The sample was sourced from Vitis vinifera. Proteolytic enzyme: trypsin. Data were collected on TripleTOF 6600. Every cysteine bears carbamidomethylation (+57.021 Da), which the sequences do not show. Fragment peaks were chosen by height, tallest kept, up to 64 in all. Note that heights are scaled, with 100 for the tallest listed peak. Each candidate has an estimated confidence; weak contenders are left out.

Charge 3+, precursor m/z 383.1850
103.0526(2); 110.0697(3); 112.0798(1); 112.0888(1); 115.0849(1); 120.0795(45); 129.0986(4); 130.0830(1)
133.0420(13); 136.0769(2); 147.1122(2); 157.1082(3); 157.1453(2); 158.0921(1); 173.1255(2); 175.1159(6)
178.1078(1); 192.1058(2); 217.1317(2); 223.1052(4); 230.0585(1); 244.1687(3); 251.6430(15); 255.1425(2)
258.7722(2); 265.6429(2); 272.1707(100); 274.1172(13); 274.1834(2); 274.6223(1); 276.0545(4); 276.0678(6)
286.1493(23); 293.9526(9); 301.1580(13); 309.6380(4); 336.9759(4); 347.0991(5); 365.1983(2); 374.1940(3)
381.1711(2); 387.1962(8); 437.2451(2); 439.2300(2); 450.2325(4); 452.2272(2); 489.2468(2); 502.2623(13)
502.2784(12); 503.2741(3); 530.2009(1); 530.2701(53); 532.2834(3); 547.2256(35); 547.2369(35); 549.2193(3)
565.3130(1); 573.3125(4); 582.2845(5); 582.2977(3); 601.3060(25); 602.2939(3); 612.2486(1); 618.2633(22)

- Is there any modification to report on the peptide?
  No.

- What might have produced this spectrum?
  REPFACDPR (0.99)

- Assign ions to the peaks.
  175.1159,y1
272.1707,y2
387.1962,y3
547.2256,y4
274.1172,y4²⁺
618.2633,y5
309.6380,y5²⁺
286.1493,b2
192.1058,b3²⁺
530.2701,b4
265.6429,b4²⁺
601.3060,b5
301.1580,b5²⁺
381.1711,b6²⁺
157.1082,y1-H2O
158.0921,y1-NH3
255.1425,y2-NH3
530.2009,y4-NH3
502.2784,a4
573.3125,a5
276.0678,internal-CD
347.0991,internal-ACD
112.0888,imm(R-NH3)
120.0795,imm(F)
133.0420,imm(C(cam))
274.6223,y4²⁺ 13C
503.2741,a4 13C

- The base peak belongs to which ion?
  Ion: y2. m/z: 272.1707. Corresponds to the last 2 residues (PR), charge 1+.